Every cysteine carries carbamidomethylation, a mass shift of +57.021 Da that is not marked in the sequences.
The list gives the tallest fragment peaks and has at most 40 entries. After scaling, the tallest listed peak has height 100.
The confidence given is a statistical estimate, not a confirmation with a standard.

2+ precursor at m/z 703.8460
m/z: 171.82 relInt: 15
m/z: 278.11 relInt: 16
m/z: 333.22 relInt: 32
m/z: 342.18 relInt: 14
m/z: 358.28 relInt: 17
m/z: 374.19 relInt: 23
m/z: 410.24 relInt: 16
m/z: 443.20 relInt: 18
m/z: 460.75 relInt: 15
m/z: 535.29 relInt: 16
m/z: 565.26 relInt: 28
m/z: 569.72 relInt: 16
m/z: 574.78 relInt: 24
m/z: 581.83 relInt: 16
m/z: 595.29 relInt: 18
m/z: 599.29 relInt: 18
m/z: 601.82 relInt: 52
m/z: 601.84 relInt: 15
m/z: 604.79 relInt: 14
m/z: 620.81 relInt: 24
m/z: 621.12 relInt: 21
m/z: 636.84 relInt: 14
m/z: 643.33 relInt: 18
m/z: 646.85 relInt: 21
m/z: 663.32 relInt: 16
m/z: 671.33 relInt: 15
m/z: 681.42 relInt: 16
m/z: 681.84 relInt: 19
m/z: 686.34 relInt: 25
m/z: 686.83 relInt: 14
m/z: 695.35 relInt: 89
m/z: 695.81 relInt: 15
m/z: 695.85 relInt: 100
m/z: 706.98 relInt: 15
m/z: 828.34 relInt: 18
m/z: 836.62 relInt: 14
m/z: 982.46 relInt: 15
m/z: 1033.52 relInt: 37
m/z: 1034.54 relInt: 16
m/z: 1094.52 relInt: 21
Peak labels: y(2) 333.22, y(9) 1033.52, y(11)²⁺ 646.85, b(3) 374.19, b(11)²⁺ 601.82, b(4)-H2O 443.20, b(6)-H2O 599.29, b(8)-NH3 828.34, y(9) M+1 1034.54
Candidate peptides:
* NMQSGVNNTKKW, more likely than not, 75%
* something unlisted, less likely, 25%

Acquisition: Source species: Homo sapiens. Recorded for this sample: material: neural retina; clinical group: healthy (no visual impairment). Proteins were proteolysed with chymotrypsin. For these measurements the instrument was timsTOF Pro 2. Fragments were measured at unit resolution, so match them within 0.5 m/z.